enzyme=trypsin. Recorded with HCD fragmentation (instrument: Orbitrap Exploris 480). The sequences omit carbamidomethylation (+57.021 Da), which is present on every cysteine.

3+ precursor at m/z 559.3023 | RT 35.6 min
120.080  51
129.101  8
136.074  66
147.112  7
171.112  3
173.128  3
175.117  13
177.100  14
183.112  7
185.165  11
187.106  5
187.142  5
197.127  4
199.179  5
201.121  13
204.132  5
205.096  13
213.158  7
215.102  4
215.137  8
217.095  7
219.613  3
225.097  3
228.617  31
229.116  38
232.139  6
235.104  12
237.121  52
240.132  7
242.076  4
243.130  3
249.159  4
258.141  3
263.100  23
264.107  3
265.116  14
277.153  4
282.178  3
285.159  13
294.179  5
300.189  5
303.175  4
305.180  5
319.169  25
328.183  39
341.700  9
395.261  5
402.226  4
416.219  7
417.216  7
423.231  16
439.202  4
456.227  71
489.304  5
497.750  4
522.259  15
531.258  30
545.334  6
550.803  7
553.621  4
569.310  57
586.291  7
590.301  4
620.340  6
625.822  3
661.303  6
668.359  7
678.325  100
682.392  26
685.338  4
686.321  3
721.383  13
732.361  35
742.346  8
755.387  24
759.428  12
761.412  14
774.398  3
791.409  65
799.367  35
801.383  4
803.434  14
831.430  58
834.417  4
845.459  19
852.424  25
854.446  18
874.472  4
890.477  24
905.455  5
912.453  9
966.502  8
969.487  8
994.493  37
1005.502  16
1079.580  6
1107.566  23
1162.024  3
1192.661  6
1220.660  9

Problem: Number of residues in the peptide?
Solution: The peptide has 14 residues.

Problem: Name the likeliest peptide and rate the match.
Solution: LREEFGVYLIHSGR [98%]

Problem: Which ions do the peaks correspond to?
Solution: 456.23: y4, 136.07: imm. Y, 831.43: b7, 569.31: y5, 120.08: imm. F, 994.49: b8, 732.36: b6, 228.62: y4++, 682.39: y6, 319.17: y3, 1107.57: b9, 845.46: y7, 423.23: y7++, 803.43: a7, 175.12: y1, 285.16: y5++, 341.70: y6++, 1220.66: b10, 416.22: b7++, 232.14: y2, 1079.58: a9, 1192.66: a10, 489.30: int. VYLI, 553.62: p-NH3+++, 439.20: y4-NH3, 497.75: b8++, 219.61: y4-H2O++

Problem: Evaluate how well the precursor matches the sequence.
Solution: The calculated m/z equals 559.3020; accordingly, the error equals +0.5 ppm.

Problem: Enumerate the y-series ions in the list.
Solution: y1, y2, y3, y4, y5, y6 and y7.

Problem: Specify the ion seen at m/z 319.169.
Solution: m/z 319.169: y3, the last 3 residues (SGR), charge 1+.